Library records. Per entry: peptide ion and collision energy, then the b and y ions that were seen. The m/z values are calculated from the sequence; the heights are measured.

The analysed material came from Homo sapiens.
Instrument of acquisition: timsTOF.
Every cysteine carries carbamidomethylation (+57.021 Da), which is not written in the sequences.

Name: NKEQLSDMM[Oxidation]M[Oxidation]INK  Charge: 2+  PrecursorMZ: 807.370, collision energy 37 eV
243.145 100 b2
372.188 48 b3
500.246 32 b4
613.330 50 b5
668.311 28 y5
700.362 53 b6
799.351 35 y6
815.389 41 b7
946.430 36 b8
1001.410 23 y8
1093.465 27 b9
1114.494 48 y9

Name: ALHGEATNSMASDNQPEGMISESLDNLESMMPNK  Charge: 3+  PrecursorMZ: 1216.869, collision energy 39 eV
358.208 100 y3
489.249 77 y4
707.321 70 y6
836.364 39 y7
1012.452 47 b10
1063.491 35 y9
1135.986 63 b22^2
1178.518 90 y10
1646.199 98 b31^2

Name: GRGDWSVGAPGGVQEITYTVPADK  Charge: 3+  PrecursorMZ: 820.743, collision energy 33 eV
262.140 17 y2
330.148 39 b6^2
333.177 29 y3
386.178 10 b4
430.230 76 y4
443.712 39 b9^2
447.732 42 y8^2
492.238 45 b10^2
504.274 25 y9^2
520.749 41 b11^2
529.298 35 y5
549.260 32 b12^2
568.795 33 y10^2
572.258 18 b5
598.794 46 b13^2
630.346 97 y6
632.825 28 y11^2
659.290 18 b6
662.823 58 b14^2
682.359 51 y12^2
710.870 17 y13^2
727.345 77 b15^2
758.358 45 b7
783.887 37 b16^2
787.907 66 y15^2
793.409 51 y7
815.379 25 b8
823.425 38 y16^2
834.410 9 b17^2
851.936 32 y17^2
886.417 100 b9
894.457 46 y8
901.470 31 y18^2
915.942 33 b18^2
966.466 19 b19^2
1007.541 24 y9
1016.000 34 b20^2
1038.026 31 y20^2
1040.491 21 b11
1064.526 65 b21^2
1097.512 27 b12
1136.583 29 y10
1196.581 61 b13
1264.642 20 y11
1566.766 18 b16
1574.806 27 y15

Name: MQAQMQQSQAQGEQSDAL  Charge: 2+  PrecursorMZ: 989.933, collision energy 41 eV
331.143 89 b3
405.198 88 y4
533.257 80 y5
590.242 71 b5
718.301 60 b6
719.321 48 y7
846.360 100 b7
847.379 66 y8
918.416 53 y9
933.392 46 b8
1046.475 43 y10
1061.450 38 b9
1132.487 95 b10
1133.507 52 y11
1260.546 72 b11
1261.566 57 y12
1317.567 80 b12
1389.624 39 y13
1446.610 75 b13
1520.665 74 y14
1648.723 36 y15